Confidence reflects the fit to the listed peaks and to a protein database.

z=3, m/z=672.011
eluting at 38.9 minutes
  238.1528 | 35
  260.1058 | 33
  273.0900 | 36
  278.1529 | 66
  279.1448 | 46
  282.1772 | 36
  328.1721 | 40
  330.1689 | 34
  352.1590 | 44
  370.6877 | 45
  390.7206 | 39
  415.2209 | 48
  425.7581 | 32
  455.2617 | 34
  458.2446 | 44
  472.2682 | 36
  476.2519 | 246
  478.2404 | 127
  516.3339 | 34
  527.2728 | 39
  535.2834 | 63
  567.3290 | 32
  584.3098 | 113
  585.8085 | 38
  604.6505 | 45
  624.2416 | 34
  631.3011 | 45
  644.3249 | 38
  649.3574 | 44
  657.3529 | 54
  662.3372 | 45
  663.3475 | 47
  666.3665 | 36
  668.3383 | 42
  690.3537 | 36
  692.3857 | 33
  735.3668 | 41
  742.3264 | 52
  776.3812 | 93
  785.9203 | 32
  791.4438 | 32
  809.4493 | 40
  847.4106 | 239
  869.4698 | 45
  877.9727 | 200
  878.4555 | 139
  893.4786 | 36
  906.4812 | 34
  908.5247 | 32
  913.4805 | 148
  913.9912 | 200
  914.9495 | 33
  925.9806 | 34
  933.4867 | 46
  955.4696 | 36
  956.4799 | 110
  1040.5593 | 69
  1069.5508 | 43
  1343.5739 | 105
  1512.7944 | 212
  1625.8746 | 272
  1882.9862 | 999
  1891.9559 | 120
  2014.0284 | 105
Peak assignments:
ion	m/z
y17	1882.9862
y14	1625.8746
y4	476.2519
y7	847.4106
y13	1512.7944
y15^2	877.9727
y16^2	913.4805
b9^2	478.2404
b11^2	584.3098
precursor	2014.0284
y6	776.3812
y2	278.1529
y17-NH3^2	933.4867
y5	662.3372
y15-NH3^2	869.4698
y4-H2O	458.2446
b13-NH3^2	668.3383
y5-H2O	644.3249
b9	955.4696
b3	260.1058
y12^2	692.3857
Rank 1: MGAELERPAIVANWPTMK [very high, 99%]
Elemental formula: C89H144N24O25S2
Monoisotopic mass: 2013.0176 Da
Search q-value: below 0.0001
Observed mass: 2013.011 Da

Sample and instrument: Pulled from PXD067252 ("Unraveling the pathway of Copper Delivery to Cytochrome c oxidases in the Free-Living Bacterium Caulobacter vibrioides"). The sample originates from Caulobacter vibrioides NA1000. The sample: strain: NA1000; material: whole cells. Peptides were generated by digestion with trypsin. The instrument was timsTOF Pro.